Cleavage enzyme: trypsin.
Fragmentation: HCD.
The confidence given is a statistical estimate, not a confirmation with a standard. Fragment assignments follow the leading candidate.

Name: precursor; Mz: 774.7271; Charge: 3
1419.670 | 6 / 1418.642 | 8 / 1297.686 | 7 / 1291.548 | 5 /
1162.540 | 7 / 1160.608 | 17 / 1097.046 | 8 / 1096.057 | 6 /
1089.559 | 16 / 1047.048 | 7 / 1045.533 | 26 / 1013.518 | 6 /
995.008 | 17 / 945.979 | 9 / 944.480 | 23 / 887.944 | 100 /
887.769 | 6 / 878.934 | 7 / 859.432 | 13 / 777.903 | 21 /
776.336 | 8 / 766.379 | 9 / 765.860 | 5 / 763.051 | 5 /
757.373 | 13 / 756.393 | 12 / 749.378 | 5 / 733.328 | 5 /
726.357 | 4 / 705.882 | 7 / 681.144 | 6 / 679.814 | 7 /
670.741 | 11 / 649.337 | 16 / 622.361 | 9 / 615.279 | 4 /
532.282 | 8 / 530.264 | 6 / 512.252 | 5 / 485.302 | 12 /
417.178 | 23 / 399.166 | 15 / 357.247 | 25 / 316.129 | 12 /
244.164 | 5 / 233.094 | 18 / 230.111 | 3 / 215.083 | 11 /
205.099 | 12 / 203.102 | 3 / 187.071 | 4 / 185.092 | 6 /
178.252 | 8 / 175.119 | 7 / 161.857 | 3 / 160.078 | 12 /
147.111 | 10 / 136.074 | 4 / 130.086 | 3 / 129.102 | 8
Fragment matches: y1+ = 147.111 | y3+ = 357.247 | y5+ = 485.302 | y6+ = 622.361 | y11+ = 1089.559 | y12+ = 1160.608 | y13++ = 649.337 | y14++ = 705.882 | y16++ = 777.903 | y17++ = 859.432 | y18++ = 887.944 | y19++ = 944.480 | y20++ = 995.008 | y21++ = 1045.533 | y22++ = 1096.057 | b2+ = 233.094 | b11+ = 1162.540 | y1-H2O+ = 129.102 | y1-NH3+ = 130.086 | y18-H2O++ = 878.934 | b2-H2O+ = 215.083 | b3-H2O+ = 316.129 | b4-H2O+ = 417.178 | b5-H2O+ = 530.264 | a2+ = 205.099 | internal TT-H2O = 185.092 | internal TT = 203.102 | Y immonium = 136.074
Possible peptides:
- MTTTIGYGSLHAGSHSVHGAPLK (99%)
Theoretical neutral mass: 2321.1586 Da | Precursor mass error: +0.4 ppm | Matched intensity: 66% | Bonds covered: 15 of 22 | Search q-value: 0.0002